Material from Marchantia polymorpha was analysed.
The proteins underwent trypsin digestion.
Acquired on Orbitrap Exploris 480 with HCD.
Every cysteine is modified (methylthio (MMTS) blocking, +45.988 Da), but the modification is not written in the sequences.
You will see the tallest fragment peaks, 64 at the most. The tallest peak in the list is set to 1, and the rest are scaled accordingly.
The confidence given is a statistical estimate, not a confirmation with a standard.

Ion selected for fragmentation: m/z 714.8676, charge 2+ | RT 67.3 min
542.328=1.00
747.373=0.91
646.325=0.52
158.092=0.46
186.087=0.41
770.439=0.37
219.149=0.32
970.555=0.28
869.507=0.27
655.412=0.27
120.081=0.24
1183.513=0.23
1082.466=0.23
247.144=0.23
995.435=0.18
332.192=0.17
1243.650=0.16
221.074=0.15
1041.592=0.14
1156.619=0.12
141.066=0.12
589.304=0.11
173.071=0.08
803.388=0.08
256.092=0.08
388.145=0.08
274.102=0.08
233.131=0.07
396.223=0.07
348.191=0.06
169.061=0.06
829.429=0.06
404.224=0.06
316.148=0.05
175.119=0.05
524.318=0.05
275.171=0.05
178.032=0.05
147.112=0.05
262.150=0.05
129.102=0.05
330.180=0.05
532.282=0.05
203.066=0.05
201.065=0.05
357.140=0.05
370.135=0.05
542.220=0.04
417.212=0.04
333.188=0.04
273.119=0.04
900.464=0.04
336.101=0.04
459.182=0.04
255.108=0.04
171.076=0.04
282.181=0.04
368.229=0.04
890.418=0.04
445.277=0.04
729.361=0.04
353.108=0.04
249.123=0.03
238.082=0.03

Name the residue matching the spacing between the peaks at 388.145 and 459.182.
Gap of 71.037 observed, consistent with residue mass 71.037 for alanine (A).

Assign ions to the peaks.
147.11 y1, 275.17 y3, 332.19 y4, 445.28 y5, 542.33 y6, 655.41 y7, 770.44 y8, 869.51 y9, 970.56 y10, 1041.59 y11, 1156.62 y12, 1243.65 y13, 186.09 b2, 273.12 b3, 388.15 b4, 459.18 b5, 129.10 y1-H2O, 169.06 b2-NH3, 255.11 b3-H2O, 256.09 b3-NH3, 370.14 b4-H2O, 542.22 b6-H2O, 158.09 a2, 203.07 int(SD), 274.10 int(ASD), 316.15 int(TVD), 396.22 int(PLGGA)

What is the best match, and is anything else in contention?
1. NASDATVDIPLGGAK (0.99)